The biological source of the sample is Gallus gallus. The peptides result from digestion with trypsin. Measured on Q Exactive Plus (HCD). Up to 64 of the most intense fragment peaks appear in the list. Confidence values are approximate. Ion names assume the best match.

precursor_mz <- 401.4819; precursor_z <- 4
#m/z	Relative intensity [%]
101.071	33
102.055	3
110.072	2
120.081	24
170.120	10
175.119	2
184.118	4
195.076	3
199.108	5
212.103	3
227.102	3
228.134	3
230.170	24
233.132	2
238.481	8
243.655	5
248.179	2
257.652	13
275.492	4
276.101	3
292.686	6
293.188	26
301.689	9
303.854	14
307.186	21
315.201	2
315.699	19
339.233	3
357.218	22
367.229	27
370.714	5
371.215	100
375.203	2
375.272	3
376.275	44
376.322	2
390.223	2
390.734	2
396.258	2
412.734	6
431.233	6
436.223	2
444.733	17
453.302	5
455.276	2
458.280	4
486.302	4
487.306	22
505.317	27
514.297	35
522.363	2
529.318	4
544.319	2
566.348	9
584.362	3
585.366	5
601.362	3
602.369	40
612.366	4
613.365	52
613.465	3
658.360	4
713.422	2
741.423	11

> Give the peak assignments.
376.275 = y1, 505.317 = y2, 602.369 = y3, 301.689 = y3(2+), 367.229 = b1, 184.118 = b1(2+), 514.297 = b2, 257.652 = b2(2+), 613.365 = b3, 307.186 = b3(2+), 741.423 = b4, 371.215 = b4(2+), 444.733 = b5(2+), 487.306 = y2-H2O, 584.362 = y3-H2O, 292.686 = y3-H2O(2+), 436.223 = b5-NH3(2+), 339.233 = a1, 486.302 = a2, 585.366 = a3, 199.108 = internal PE-CO, 227.102 = internal PE, 228.134 = internal VQ, 276.101 = internal QM(+15.99), 375.203 = internal FVQ, 101.071 = Imm-Q, 102.055 = Imm-E, 110.072 = Imm-H, 120.081 = Imm-F, 230.170 = intact tag

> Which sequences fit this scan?
(+229.16)-HFVQM(+15.99)LPEK(+229.16)
Confidence: very high, 99%
Other contenders: n/a

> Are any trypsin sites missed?
No missed sites.

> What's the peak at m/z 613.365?
You are looking at b3 at m/z 613.365, which corresponds to the first 3 residues (HFV), charge 1+.

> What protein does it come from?
Destrin, actin depolymerizing factor (DSTN, A0A8V0Z8Y2), residues 174 to 182.

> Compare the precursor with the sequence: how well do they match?
Theory gives m/z 401.4824; the error is then -1.3 ppm.